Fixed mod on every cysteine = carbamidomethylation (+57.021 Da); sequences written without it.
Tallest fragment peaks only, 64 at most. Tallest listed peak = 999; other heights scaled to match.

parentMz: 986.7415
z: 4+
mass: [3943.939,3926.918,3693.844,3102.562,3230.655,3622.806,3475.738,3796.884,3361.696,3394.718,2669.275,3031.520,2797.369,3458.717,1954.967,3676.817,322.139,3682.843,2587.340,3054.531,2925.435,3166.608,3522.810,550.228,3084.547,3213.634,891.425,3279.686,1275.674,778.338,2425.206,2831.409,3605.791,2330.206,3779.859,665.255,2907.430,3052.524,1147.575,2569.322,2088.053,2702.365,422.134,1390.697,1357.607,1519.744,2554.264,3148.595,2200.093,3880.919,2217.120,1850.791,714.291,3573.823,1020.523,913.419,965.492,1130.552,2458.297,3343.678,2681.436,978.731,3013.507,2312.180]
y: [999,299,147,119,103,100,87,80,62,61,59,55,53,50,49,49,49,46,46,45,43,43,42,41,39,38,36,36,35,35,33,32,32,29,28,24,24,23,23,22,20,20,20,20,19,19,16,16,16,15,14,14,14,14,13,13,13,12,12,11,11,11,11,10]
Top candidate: SYAFNMKATVEDEKLQGK(me3)INDEDKQKILDKCNE
Assignment confidence: fair, 80%
Precursor neutral mass: 3942.937 Da
Peak identities: 322.139 [b3], 422.134 [y3], 550.228 [y4], 665.255 [y5], 714.291 [b6], 778.338 [y6], 891.425 [y7], 913.419 [b8], 1130.552 [y9-17], 1147.575 [y9], 1275.674 [y10], 1357.607 [b12], 1390.697 [y11], 1519.744 [y12], 2200.093 [y18-17], 2217.120 [y18], 2312.180 [y19-18], 2330.206 [y19], 2425.206 [b21], 2458.297 [y20], 2554.264 [b22], 2569.322 [y21-18], 2587.340 [y21], 2669.275 [b23], 2702.365 [y22], 2797.369 [b24], 2831.409 [y23], 2907.430 [b25-18], 2925.435 [b25], 3013.507 [y25-18], 3031.520 [y25], 3084.547 [y26-18], 3102.562 [y26], 3148.595 [b27-18], 3166.608 [b27], 3213.634 [y27-17], 3230.655 [y27], 3279.686 [b28], 3343.678 [y28-18], 3361.696 [y28], 3394.718 [b29], 3458.717 [y29-17], 3475.738 [y29], 3522.810 [b30], 3605.791 [y30-17], 3622.806 [y30], 3676.817 [y31-17], 3682.843 [b31], 3693.844 [y31], 3779.859 [b32-17], 3796.884 [b32], 3943.939 [precursor]

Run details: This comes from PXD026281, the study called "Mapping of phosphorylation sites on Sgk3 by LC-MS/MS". The sample was prepared from Homo sapiens. The study maps phosphorylation sites on recombinant human Sgk3 kinase purified from two expression hosts, insect Sf9 cells and human HEK 293T cells, to check stimulation loop, turn motif and hydrophobic motif phosphorylation. Each purified protein was digested with GluC and analysed by LC-MS/MS. Experimental condition: strain: HEK 293T cells (expression host); material: purified recombinant Sgk3 protein; extract: GluC digest. Cleaved with Glu-C. Acquisition was done on Q Exactive. Fragment m/z values are singly charged equivalents where a charge could be assigned, and as recorded otherwise.